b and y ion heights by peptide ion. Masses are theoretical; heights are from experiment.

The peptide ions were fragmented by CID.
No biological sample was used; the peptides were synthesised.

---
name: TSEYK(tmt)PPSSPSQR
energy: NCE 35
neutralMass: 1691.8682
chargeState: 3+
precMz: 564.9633
peaks:
- [189.087, 2, "b2"]
- [318.130, 2, "b3"]
- [379.693, 4, "y7++"]
- [419.729, 60, "b5++"]
- [428.220, 100, "y8++"]
- [468.255, 13, "b6++"]
- [481.193, 4, "b4"]
- [487.262, 5, "y4"]
- [516.782, 2, "b7++"]
- [574.294, 4, "y5"]
- [603.814, 9, "b9++"]
- [606.849, 12, "y9++"]
- [661.326, 1, "y6"]
- [688.380, 8, "y10++"]
- [752.901, 8, "y11++"]
- [758.379, 9, "y7"]
- [759.885, 4, "b12++"]
- [838.451, 30, "b5"]
- [855.432, 64, "y8"]

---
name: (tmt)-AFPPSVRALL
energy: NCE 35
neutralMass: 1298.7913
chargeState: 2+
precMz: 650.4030
peaks:
- [245.186, 1, "y2"]
- [301.207, 36, "b1"]
- [329.716, 2, "y6++"]
- [378.242, 1, "y7++"]
- [426.769, 2, "y8++"]
- [448.276, 50, "b2"]
- [472.324, 3, "y4"]
- [492.795, 29, "b7++"]
- [528.314, 32, "b8++"]
- [545.328, 4, "b3"]
- [571.393, 12, "y5"]
- [584.856, 100, "b9++"]
- [642.381, 1, "b4"]
- [658.425, 2, "y6"]
- [729.413, 8, "b5"]
- [755.477, 9, "y7"]
- [828.482, 7, "b6"]
- [852.530, 94, "y8"]
- [999.599, 29, "y9"]
- [1055.620, 2, "b8"]

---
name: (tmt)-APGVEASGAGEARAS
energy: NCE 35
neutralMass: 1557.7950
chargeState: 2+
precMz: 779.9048
peaks:
- [301.207, 34, "b1"]
- [331.167, 1, "y7++"]
- [333.188, 1, "y3"]
- [359.678, 1, "y8++"]
- [398.260, 2, "b2"]
- [404.225, 23, "y4"]
- [455.282, 6, "b3"]
- [533.268, 2, "y5"]
- [554.350, 12, "b4"]
- [590.289, 4, "y6"]
- [629.805, 21, "y14++"]
- [661.326, 6, "y7"]
- [683.393, 40, "b5"]
- [691.865, 39, "b13++"]
- [718.348, 14, "y8"]
- [727.383, 33, "b14++"]
- [754.430, 12, "b6"]
- [805.380, 11, "y9"]
- [841.462, 7, "b7"]
- [876.417, 29, "y10"]
- [898.483, 5, "b8"]
- [969.520, 9, "b9"]
- [1005.460, 16, "y11"]
- [1026.542, 4, "b10"]
- [1104.528, 3, "y12"]
- [1155.584, 23, "b11"]
- [1161.549, 7, "y13"]
- [1226.621, 3, "b12"]
- [1258.602, 100, "y14"]

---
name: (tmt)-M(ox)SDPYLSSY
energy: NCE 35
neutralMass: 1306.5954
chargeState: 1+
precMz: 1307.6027
peaks:
- [377.206, 1, "b1"]
- [464.238, 3, "b2"]
- [579.265, 100, "b3"]
- [676.317, 1, "b4"]
- [729.345, 11, "y6"]
- [839.381, 21, "b5"]
- [844.372, 1, "y7"]
- [931.404, 2, "y8"]
- [952.465, 51, "b6"]
- [1039.497, 31, "b7"]
- [1126.529, 29, "b8"]